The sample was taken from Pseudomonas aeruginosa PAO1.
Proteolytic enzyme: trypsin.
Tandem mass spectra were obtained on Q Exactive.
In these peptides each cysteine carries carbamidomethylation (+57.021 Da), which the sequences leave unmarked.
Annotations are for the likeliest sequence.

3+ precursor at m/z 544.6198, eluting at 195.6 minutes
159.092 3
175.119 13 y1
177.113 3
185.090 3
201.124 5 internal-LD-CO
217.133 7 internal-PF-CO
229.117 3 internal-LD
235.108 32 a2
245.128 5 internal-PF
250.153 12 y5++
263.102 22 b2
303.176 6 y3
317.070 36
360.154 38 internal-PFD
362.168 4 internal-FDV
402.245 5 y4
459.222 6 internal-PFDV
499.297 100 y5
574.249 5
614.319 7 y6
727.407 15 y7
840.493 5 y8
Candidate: DFAPFDVILDPVGAR, probability 99%
Molecular formula: C76H114N18O22
Bond coverage: 8 of 14
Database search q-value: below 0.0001
Observed mass: 1630.838 Da
Order not shown by the fragments: D1-F2, A3-V7, G13-A14